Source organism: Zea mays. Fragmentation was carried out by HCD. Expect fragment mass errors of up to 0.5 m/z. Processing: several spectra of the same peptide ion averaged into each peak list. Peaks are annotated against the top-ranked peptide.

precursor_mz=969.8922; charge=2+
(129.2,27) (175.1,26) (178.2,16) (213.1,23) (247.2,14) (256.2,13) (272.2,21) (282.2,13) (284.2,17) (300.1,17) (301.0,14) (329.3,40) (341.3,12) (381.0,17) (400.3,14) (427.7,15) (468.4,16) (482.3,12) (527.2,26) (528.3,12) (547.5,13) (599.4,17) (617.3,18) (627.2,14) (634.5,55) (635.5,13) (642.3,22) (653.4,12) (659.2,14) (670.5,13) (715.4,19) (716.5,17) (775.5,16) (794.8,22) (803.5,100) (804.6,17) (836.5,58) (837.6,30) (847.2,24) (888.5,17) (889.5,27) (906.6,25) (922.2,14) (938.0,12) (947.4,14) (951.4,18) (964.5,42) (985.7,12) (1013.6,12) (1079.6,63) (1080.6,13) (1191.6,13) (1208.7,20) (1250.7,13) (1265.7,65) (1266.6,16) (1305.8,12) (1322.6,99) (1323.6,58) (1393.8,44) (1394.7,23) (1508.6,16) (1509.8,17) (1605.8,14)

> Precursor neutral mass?
1937.770 Da [(m/z − 1.00728) × 2].

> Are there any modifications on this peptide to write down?
Nope.

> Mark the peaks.
247.2 = b2, 272.2 = y2, 329.3 = y3, 400.3 = y4, 547.5 = y5, 599.4 = b6-H2O, 617.3 = b6, 634.5 = y6, 635.5 = y6 M+1, 803.5 = y16 2+, 836.5 = y8, 837.6 = y8 M+1, 847.2 = y17 2+, 964.5 = y9, 1079.6 = y10, 1080.6 = y10 M+1, 1191.6 = y11-NH3, 1208.7 = y11, 1265.7 = y12, 1266.6 = y12 M+1, 1322.6 = y13, 1323.6 = y13 M+1, 1393.8 = y14, 1394.7 = y14 M+1, 1508.6 = y15, 1509.8 = y15 M+1, 1605.8 = y16

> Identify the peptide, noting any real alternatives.
  MDSPDAGGEDQSDSFAGPR, probability 99%